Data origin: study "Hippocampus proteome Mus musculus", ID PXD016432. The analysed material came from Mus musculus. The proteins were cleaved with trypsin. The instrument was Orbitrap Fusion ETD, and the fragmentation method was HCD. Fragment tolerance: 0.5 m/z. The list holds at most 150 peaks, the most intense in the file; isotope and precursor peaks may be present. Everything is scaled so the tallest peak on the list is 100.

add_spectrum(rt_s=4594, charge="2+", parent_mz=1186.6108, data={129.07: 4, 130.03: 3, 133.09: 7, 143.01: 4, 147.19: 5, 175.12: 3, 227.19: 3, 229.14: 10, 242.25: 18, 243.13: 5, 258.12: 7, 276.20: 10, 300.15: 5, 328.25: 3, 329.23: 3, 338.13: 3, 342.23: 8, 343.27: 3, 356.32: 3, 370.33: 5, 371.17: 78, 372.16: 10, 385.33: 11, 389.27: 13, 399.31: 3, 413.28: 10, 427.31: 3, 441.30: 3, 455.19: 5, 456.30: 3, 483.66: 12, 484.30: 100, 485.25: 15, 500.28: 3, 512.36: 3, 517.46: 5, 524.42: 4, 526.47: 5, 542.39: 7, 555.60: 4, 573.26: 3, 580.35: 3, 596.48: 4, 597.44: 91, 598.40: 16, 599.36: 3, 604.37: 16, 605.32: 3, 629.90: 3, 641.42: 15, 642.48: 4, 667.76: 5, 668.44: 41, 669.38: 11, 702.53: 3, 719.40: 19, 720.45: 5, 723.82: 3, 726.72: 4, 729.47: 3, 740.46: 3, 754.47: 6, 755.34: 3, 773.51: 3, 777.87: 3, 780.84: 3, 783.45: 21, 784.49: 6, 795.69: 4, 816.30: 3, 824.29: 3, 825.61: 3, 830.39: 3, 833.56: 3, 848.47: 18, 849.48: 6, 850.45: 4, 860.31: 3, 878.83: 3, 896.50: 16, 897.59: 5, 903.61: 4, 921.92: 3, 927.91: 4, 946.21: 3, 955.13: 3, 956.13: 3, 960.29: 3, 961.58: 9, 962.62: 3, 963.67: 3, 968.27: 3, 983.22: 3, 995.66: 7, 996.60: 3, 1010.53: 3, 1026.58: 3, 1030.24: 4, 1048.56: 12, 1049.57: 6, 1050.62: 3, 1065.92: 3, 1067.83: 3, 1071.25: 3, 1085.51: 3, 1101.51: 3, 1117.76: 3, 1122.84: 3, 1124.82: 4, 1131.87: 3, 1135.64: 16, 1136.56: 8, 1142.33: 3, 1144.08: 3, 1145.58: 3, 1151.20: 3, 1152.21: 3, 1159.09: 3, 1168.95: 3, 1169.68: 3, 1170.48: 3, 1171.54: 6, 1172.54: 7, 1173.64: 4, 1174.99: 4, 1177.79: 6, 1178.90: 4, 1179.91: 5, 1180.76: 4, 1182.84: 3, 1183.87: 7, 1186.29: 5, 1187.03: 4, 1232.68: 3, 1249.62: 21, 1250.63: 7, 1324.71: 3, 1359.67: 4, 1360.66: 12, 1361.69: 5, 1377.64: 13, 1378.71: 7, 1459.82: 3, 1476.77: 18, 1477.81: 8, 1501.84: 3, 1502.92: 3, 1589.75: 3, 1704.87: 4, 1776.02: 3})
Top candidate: (+43.01)-VVELLADIVQNSSLEDSQIEK
Reliability: 0.90
Close rivals: -
Mods: carbamylation on the N-terminus
Theoretical neutral mass: 2371.2119 Da
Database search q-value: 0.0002
Protein match: Cytochrome b-c1 complex subunit 1, mitochondrial (Uqcrc1, Q9CZ13)
Protein positions: 143-163
Taxon: Mus musculus
Observed mass: 2371.207 Da
Explained peaks:
ion	m/z
y1	147.19
y2	276.20
y3	389.27
y4	517.46
y5	604.37
y6	719.40
y7	848.47
y8	961.58
y9	1048.56
y10	1135.64
y11	1249.62
y12	1377.64
y13	1476.77
y14	1589.75
y15	1704.87
b2	242.25
b3	371.17
b4	484.30
b5	597.44
b6	668.44
b7	783.45
b8	896.50
b9	995.66
b12	1324.71
y4-NH3	500.28
y7-H2O	830.39
y12-H2O	1359.67
y12-NH3	1360.66
b3 isotope	372.16
b4 isotope	485.25
b5 isotope	598.40
y5 isotope	605.32
b6 isotope	669.38
y6 isotope	720.45
b7 isotope	784.49
y7 isotope	849.48
b8 isotope	897.59
y8 isotope	962.62
b9 isotope	996.60
y9 isotope	1049.57
y10 isotope	1136.56
y11 isotope	1250.63
y12-NH3 isotope	1361.69
y12 isotope	1378.71
y13 isotope	1477.81